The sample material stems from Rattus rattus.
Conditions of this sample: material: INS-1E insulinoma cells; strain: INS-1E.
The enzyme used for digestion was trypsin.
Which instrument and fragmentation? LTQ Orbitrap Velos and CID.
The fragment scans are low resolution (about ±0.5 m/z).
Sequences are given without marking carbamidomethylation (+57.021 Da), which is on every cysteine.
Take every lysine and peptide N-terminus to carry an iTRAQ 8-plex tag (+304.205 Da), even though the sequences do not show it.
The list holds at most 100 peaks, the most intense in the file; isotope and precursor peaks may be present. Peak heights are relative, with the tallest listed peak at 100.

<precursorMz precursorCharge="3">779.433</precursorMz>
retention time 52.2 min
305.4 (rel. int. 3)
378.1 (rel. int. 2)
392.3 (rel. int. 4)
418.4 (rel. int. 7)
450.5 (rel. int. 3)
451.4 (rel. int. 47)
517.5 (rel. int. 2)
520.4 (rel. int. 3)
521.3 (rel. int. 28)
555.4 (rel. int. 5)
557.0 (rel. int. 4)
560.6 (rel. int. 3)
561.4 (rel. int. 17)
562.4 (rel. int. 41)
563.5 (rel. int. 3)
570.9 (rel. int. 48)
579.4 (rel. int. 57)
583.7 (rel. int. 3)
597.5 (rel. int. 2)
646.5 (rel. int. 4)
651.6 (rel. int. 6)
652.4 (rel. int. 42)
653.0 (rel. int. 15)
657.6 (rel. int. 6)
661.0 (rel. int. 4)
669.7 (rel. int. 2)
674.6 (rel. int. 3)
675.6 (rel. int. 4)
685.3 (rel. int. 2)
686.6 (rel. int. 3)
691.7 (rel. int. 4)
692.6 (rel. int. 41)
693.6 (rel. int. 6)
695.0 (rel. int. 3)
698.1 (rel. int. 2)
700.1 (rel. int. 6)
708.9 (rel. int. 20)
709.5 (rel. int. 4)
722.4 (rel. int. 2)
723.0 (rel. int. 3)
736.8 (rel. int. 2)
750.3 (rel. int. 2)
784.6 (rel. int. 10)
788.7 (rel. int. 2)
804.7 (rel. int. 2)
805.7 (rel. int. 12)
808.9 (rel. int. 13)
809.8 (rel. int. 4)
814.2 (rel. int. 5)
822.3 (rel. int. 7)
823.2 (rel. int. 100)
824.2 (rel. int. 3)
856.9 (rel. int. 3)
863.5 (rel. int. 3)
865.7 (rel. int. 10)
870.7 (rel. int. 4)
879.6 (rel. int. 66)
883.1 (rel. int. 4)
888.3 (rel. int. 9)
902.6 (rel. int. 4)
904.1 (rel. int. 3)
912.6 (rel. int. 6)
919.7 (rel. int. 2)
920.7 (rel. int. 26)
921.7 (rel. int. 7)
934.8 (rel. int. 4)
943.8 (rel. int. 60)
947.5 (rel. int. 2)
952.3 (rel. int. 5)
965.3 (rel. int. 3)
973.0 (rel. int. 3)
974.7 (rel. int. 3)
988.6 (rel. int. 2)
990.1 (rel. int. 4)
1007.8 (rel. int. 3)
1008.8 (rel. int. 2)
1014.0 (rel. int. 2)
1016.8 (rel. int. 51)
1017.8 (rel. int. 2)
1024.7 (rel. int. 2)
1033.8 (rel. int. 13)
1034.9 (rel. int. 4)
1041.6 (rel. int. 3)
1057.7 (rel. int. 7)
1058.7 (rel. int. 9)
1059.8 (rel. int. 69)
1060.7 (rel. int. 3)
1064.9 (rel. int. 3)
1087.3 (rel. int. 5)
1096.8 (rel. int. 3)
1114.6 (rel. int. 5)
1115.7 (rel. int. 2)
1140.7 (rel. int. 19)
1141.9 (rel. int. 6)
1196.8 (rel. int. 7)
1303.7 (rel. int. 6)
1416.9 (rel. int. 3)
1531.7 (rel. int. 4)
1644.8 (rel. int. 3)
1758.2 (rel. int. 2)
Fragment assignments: 451.4 = y1; 579.4 = y2; 692.6 = y3; 805.7 = y4; 920.7 = y5; 1033.8 = y6; 517.5 = y6^2+; 1196.8 = y7; 418.4 = b1; 555.4 = b2; 784.6 = b5; 912.6 = b7; 1041.6 = b8; 521.3 = b8^2+; 1140.7 = b9; 570.9 = b9^2+; 1303.7 = b10; 652.4 = b10^2+; 1416.9 = b11; 708.9 = b11^2+; 823.2 = b13^2+; 1758.2 = b14; 879.6 = b14^2+; 943.8 = b15^2+; 561.4 = y2-H2O; 902.6 = y5-H2O; 693.6 = y3 M+1; 921.7 = y5 M+1; 1034.9 = y6 M+1
Best hit: IHGGDGAEVYIDLLQK (0.90)
PTMs: only the fixed ones | Formula: C91[13C]14H170N26[15N]2O31 | Theoretical neutral mass: 2335.2997 Da | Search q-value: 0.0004 | Precursor neutral mass: 2335.277 Da